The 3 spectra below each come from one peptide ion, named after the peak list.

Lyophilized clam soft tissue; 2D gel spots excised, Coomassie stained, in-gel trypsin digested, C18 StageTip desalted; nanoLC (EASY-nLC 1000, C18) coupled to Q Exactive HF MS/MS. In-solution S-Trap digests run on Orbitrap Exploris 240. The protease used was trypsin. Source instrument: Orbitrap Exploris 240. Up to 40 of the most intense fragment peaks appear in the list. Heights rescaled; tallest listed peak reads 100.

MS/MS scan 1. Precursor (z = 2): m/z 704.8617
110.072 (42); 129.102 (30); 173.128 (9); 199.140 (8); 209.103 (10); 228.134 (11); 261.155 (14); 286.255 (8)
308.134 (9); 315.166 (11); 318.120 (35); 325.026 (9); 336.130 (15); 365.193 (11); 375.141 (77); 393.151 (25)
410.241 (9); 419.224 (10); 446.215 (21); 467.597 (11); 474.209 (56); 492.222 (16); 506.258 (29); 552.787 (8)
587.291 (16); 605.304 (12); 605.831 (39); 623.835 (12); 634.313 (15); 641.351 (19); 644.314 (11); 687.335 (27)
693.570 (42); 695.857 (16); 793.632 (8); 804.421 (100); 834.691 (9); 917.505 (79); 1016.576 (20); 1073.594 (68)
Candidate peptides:
1. [Gln->pyro-Glu]-QSHGVIGLQSGTNK (almost certain)
Chemical formula: C59H97N19O21; Cleavages seen: 9 of 13
What each peak is:
110.072 (42) imm(H); 129.102 (30) y1-H2O; 173.128 (9) unassigned; 199.140 (8) unassigned; 209.103 (10) unassigned; 228.134 (11) unassigned; 261.155 (14) y2; 286.255 (8) unassigned
308.134 (9) a3; 315.166 (11) unassigned; 318.120 (35) b3-H2O; 325.026 (9) unassigned; 336.130 (15) b3; 365.193 (11) y7-H2O++; 375.141 (77) b4-H2O; 393.151 (25) b4
410.241 (9) unassigned; 419.224 (10) y4; 446.215 (21) unassigned; 467.597 (11) unassigned; 474.209 (56) b5-H2O; 492.222 (16) b5; 506.258 (29) y5; 552.787 (8) unassigned
587.291 (16) b6-H2O; 605.304 (12) b6; 605.831 (39) y12++; 623.835 (12) unassigned; 634.313 (15) y6; 641.351 (19) unassigned; 644.314 (11) b7-H2O; 687.335 (27) unassigned
693.570 (42) unassigned; 695.857 (16) parent-H2O++; 793.632 (8) unassigned; 804.421 (100) y8; 834.691 (9) unassigned; 917.505 (79) y9; 1016.576 (20) y10; 1073.594 (68) y11

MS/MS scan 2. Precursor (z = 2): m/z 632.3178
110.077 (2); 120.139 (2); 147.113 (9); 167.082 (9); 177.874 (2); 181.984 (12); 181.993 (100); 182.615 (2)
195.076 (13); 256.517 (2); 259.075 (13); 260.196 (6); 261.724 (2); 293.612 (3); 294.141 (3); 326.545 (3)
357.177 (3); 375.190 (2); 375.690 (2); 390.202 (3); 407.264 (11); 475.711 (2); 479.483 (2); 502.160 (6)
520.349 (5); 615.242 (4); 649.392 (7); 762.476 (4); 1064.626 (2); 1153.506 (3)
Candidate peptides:
1. [Gln->pyro-Glu]-QM[Oxidation]ENIELFLK (almost certain)
Chemical formula: C57H90N12O18S; Cleavages seen: 7 of 9
What each peak is:
110.077 (2) unassigned; 120.139 (2) unassigned; 147.113 (9) y1; 167.082 (9) unassigned; 177.874 (2) unassigned; 181.984 (12) unassigned; 181.993 (100) unassigned; 182.615 (2) unassigned
195.076 (13) b2-CH4SO; 256.517 (2) unassigned; 259.075 (13) b2; 260.196 (6) y2; 261.724 (2) unassigned; 293.612 (3) unassigned; 294.141 (3) unassigned; 326.545 (3) unassigned
357.177 (3) internal-ENI; 375.190 (2) unassigned; 375.690 (2) unassigned; 390.202 (3) internal-ELF; 407.264 (11) y3; 475.711 (2) unassigned; 479.483 (2) unassigned; 502.160 (6) b4
520.349 (5) y4; 615.242 (4) b5; 649.392 (7) y5; 762.476 (4) y6; 1064.626 (2) unassigned; 1153.506 (3) unassigned

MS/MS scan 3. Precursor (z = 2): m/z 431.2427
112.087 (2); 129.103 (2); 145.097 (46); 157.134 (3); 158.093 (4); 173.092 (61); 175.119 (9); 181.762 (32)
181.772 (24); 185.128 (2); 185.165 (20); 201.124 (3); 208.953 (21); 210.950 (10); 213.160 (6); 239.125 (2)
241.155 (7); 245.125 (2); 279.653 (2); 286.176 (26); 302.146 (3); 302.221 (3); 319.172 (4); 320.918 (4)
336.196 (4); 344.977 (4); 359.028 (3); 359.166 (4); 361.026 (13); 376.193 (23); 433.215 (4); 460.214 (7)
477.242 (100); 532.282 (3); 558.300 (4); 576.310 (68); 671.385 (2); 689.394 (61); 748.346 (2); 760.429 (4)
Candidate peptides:
1. TALVTGSGR (almost certain)
Chemical formula: C35H64N12O13; Cleavages seen: 7 of 8
What each peak is:
112.087 (2) imm(R-NH3); 129.103 (2) unassigned; 145.097 (46) a2; 157.134 (3) internal-AL-CO; 158.093 (4) y1-NH3; 173.092 (61) b2; 175.119 (9) y1; 181.762 (32) unassigned
181.772 (24) unassigned; 185.128 (2) internal-AL; 185.165 (20) internal-LV-CO; 201.124 (3) internal-VT; 208.953 (21) unassigned; 210.950 (10) unassigned; 213.160 (6) internal-LV; 239.125 (2) y5++
241.155 (7) unassigned; 245.125 (2) unassigned; 279.653 (2) y6-H2O++; 286.176 (26) b3; 302.146 (3) y3-NH3; 302.221 (3) unassigned; 319.172 (4) y3; 320.918 (4) unassigned
336.196 (4) y7-H2O++; 344.977 (4) unassigned; 359.028 (3) unassigned; 359.166 (4) y4-NH3; 361.026 (13) unassigned; 376.193 (23) y4; 433.215 (4) unassigned; 460.214 (7) y5-NH3
477.242 (100) y5; 532.282 (3) unassigned; 558.300 (4) y6-H2O; 576.310 (68) y6; 671.385 (2) y7-H2O; 689.394 (61) y7; 748.346 (2) unassigned; 760.429 (4) y8